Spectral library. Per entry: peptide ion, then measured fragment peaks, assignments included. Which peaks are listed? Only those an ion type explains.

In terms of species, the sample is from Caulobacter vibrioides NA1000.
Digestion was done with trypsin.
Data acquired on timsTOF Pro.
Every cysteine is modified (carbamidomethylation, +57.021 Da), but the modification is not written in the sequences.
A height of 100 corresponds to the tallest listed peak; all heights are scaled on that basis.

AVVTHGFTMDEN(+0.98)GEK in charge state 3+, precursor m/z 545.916
320.169 3 int. VTH-H2O
333.175 8 y3
338.180 16 int. VTH
448.204 25 y4
577.244 20 y5
624.245 10 y11-H2O^2
633.258 21 y11^2
633.757 32 y11^2 iso1
692.273 28 y6
712.373 5 b7
724.313 7 y13-H2O^2
724.812 9 y13-NH3^2
782.853 10 y14^2
795.408 9 b8-H2O
823.310 20 y7
924.359 10 y8
926.447 6 b9-H2O
1071.427 7 y9
1128.455 15 y10
1366.553 38 y12
1465.618 100 y13
1564.695 26 y14
How sure: very strong

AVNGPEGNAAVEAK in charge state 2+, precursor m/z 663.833
285.158 4 b3
342.172 5 b4
446.262 4 y4
569.779 13 y12-H2O^2
588.333 15 y6
702.371 7 y7
759.399 11 y8
810.375 5 b9
963.458 7 b11-NH3
985.494 60 y10
1042.511 48 y11
1156.553 100 y12
1163.530 5 b13-NH3
1326.662 75 p
How sure: very strong